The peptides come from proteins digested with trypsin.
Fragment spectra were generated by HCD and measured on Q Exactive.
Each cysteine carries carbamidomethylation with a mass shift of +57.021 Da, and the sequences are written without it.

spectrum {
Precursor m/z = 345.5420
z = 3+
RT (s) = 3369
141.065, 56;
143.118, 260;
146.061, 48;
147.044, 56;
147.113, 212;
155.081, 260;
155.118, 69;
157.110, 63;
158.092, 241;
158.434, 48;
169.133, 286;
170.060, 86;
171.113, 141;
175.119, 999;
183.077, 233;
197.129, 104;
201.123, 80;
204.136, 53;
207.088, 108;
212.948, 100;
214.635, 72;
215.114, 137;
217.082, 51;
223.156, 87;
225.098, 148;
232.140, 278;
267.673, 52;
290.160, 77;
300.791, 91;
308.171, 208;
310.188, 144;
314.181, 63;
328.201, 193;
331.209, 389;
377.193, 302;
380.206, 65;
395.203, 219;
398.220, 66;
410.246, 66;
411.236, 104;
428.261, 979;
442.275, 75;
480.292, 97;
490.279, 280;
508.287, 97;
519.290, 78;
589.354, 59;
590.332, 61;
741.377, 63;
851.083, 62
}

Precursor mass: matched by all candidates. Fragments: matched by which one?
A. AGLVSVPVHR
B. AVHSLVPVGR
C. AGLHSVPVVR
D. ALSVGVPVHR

B, sequence AVHSLVPVGR.

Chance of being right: 99%
Peak assignments: 143.118 [a2], 157.110 [y1-H2O], 158.092 [y1-NH3], 169.133 [int(VP-CO)], 171.113 [b2], 175.119 [y1], 197.129 [int(VP)], 201.123 [int(SL)], 207.088 [int(HS-H2O)], 214.635 [y4++], 215.114 [y2-NH3], 225.098 [int(HS)], 232.140 [y2], 290.160 [b3-H2O], 308.171 [b3], 314.181 [y3-NH3], 331.209 [y3], 377.193 [b4-H2O], 395.203 [b4], 411.236 [y4-NH3], 428.261 [y4], 480.292 [a5], 490.279 [b5-H2O], 508.287 [b5]